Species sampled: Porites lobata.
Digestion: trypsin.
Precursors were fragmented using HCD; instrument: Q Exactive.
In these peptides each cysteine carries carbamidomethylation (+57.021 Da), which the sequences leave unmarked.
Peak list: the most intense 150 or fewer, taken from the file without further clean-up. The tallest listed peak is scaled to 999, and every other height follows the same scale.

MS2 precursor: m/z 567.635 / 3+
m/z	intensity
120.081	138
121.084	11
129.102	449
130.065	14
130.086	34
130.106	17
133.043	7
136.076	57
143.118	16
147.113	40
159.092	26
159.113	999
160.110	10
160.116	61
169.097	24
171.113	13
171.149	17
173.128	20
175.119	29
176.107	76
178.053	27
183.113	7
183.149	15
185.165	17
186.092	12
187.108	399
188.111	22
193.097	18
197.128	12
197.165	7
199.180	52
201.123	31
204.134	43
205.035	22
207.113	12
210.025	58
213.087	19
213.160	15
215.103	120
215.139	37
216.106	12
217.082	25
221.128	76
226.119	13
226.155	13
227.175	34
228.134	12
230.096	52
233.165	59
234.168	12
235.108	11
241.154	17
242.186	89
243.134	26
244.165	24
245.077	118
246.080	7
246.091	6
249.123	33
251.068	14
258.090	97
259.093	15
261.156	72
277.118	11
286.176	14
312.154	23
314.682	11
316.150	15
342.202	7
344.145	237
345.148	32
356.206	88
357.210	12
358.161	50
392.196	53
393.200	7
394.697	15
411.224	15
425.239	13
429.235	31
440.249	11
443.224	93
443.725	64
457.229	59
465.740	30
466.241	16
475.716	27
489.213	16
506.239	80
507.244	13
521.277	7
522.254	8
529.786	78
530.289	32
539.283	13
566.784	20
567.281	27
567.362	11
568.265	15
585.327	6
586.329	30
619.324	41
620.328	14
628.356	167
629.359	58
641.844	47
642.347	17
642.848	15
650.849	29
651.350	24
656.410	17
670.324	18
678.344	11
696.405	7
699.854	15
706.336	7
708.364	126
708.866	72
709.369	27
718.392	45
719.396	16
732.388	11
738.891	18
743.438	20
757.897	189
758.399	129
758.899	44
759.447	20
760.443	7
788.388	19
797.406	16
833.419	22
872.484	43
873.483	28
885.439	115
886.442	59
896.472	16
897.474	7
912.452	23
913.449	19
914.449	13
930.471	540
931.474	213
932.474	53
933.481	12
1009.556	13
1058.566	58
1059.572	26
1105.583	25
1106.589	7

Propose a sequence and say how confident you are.
SVVDELKPDVINMGGK, confident

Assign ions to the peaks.
129.102 is y1-H2O, 130.086 is y1-NH3, 130.106 is y1-H2O 13C, 147.113 is y1, 159.113 is a2, 160.116 is a2 13C, 169.097 is b2-H2O, 185.165 is int. VI-CO, 187.108 is b2, 188.111 is b2 13C, 204.134 is y2, 213.087 is int. PD, 213.160 is int. VI, 215.103 is int. VD, 215.139 is int. EL-CO, 216.106 is int. VD 13C, 217.082 is int. DE-CO, 226.155 is int. KP, 228.134 is int. IN, 242.186 is int. LK, 243.134 is int. EL, 245.077 is int. DE, 246.080 is int. DE 13C, 246.091 is int. NM, 261.156 is y3, 286.176 is b3, 312.154 is int. PDV, 344.145 is int. VDE, 345.148 is int. VDE 13C, 358.161 is int. DEL, 392.196 is y4, 393.200 is y4 13C, 425.239 is int. PDVI, 440.249 is int. KPDV, 457.229 is y9-NH3++, 465.740 is y9++, 466.241 is y9++ 13C, 489.213 is y5-NH3, 506.239 is y5, 507.244 is y5 13C, 521.277 is y10-NH3++, 529.786 is y10++, 530.289 is y10++ 13C, 539.283 is int. PDVIN, 586.329 is y11++, 619.324 is y6, 620.328 is y6 13C, 641.844 is y12-H2O++, 642.347 is y12-H2O++ 13C, 642.848 is y12-H2O++ 13C2, 650.849 is y12++, 651.350 is y12++ 13C, 670.324 is int. PDVINM, 699.854 is y13-NH3++, 708.364 is y13++, 708.866 is y13++ 13C, 709.369 is y13++ 13C2, 718.392 is y7, 719.396 is y7 13C, 757.897 is y14++, 758.399 is y14++ 13C, 758.899 is y14++ 13C2, 833.419 is y8, 930.471 is y9, 931.474 is y9 13C, 932.474 is y9 13C2, 933.481 is y9 13C3, 1058.566 is y10, 1059.572 is y10 13C

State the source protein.
Small ribosomal subunit protein RACK1 (PLOB_00002795, A0ABN8NAS7), residues 265 to 280.

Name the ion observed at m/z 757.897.
The ion at m/z 757.897 is y14++, corresponding to the last 14 residues (VDELKPDVINMGGK), charge 2+.

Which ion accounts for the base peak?
That peak, m/z 159.113, is a2: the first 2 residues (SV), charge 1+, minus CO.

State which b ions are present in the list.
b2 and b3.